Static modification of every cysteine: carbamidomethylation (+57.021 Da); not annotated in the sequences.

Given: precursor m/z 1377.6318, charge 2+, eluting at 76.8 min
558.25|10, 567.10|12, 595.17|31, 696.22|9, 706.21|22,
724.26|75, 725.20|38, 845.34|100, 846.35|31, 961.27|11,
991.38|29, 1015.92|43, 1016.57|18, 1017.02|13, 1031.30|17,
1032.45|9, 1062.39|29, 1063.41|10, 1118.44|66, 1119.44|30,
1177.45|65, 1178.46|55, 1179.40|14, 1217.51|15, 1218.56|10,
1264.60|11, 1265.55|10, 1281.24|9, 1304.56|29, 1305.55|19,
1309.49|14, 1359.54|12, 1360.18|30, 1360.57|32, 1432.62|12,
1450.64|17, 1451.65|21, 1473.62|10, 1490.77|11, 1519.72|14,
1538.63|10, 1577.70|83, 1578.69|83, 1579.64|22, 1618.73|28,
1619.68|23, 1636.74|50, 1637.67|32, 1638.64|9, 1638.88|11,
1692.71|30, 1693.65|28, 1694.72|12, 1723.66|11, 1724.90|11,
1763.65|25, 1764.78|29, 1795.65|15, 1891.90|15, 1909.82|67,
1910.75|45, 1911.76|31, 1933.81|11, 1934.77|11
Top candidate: HGGTEIEPGLADSWSVSADGTEYTFK [99%]
Modifications: none
Intensity explained: 82%
Backbone bonds with an ion: 14 of 25
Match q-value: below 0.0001
Order not fixed by the main ion series: G2-I6, G9-L10, A18-D19, G20-E22, Y23-K26
Marked peaks: y4 = 558.25; y7 = 845.34; y9 = 1031.30; y10 = 1118.44; y11 = 1217.51; y12 = 1304.56; y13 = 1490.77; y14 = 1577.70; y15 = 1692.71; y16 = 1763.65; y18 = 1933.81; y19^2+ = 1015.92; y25^2+ = 1309.49; b6 = 595.17; b7 = 724.26; b10 = 991.38; b11 = 1062.39; b12 = 1177.45; b13 = 1264.60; b14 = 1450.64; b16 = 1636.74; b17 = 1723.66; b19 = 1909.82; y13-NH3 = 1473.62; b7-H2O = 706.21; b14-H2O = 1432.62; b15-H2O = 1519.72; b16-H2O = 1618.73; a7 = 696.22; b7 isotope = 725.20; y7 isotope = 846.35; y9 isotope = 1032.45; b11 isotope = 1063.41; y10 isotope = 1119.44; b12 isotope = 1178.46; y11 isotope = 1218.56; b13 isotope = 1265.55; y12 isotope = 1305.55; y14 isotope = 1578.69; b16-H2O isotope = 1619.68; b16 isotope = 1637.67; y15 isotope = 1693.65; y16 isotope = 1764.78; b19 isotope = 1910.75; y18 isotope = 1934.77

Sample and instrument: Origin (species): Rhizobium cf. leguminosarum. The sample: material: whole cell lysate; treatment: sulfoquinovose. Digestion of the proteins employed trypsin. The instrument was LTQ Orbitrap Elite, and the fragmentation method was CID. Low-resolution MS/MS; allow 0.5 m/z on fragment masses.